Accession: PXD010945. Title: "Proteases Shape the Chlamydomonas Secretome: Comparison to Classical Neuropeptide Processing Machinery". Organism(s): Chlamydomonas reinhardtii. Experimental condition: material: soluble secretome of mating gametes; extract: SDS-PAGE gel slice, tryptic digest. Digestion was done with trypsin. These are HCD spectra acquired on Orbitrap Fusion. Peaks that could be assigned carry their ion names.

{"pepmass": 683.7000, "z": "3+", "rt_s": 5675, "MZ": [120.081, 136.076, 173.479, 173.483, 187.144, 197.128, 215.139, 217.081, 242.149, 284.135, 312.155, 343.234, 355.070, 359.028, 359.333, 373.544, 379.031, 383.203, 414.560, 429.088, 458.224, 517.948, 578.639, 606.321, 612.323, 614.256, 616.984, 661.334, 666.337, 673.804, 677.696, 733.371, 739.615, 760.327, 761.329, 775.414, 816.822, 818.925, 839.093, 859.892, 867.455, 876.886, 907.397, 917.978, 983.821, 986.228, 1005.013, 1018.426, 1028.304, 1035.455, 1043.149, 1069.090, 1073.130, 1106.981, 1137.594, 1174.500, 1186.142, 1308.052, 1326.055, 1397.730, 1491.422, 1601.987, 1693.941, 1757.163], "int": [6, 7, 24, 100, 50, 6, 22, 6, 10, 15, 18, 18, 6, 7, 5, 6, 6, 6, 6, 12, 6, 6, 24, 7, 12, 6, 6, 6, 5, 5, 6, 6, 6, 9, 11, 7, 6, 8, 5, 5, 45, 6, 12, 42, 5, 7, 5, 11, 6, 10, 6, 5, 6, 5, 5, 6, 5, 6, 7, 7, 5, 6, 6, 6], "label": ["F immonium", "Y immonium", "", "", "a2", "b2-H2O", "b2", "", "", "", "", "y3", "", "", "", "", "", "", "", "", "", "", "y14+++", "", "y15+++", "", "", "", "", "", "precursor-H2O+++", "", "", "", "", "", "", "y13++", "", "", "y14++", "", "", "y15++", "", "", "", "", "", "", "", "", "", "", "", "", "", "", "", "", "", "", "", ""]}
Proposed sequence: TLTPSQFC[+57.0215]RPLEIYPVK
Estimated confidence: 90%
Could also be: none found
Modifications: carbamidomethylation on C8
Monoisotopic mass: 2048.0765 Da
Protein match: Uncharacterized protein (CHLRE_09g411200v5, A8J4Q7)
Observed mass: 2048.078 Da
Stretches of unproven order: T1-L2, S5-Y14, P15-K17